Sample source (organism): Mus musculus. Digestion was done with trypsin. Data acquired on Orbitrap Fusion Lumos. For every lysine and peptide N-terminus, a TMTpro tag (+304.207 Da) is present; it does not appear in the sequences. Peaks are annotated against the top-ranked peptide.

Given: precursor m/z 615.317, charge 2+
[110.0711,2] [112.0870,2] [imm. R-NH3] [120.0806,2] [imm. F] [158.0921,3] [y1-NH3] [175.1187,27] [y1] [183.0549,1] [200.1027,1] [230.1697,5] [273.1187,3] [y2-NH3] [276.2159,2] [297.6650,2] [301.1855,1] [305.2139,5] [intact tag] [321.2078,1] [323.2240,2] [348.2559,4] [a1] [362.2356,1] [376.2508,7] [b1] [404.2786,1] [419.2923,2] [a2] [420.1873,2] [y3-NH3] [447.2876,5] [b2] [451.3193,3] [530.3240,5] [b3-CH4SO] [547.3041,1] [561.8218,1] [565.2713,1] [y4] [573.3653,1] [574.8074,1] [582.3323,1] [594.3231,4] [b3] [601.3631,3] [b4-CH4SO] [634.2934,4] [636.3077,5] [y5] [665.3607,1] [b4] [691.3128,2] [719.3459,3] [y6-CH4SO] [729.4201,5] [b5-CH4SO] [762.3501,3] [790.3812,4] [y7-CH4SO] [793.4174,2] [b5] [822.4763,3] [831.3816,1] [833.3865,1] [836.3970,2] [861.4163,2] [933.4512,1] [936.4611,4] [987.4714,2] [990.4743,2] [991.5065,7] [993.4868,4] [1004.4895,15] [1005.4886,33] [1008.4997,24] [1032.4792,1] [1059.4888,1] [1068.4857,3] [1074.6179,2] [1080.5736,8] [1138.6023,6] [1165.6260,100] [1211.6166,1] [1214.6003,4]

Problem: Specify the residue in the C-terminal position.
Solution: Arginine (R)

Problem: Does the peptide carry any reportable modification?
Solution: Yes: oxidation on M3.

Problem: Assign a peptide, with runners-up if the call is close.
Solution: AAM(ox)AQFDR
Confidence: 0.99
Alternative assignments: none close

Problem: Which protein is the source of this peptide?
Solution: Conserved oligomeric Golgi complex subunit 6 (Cog6, Q8R3I3), residues 580 to 587.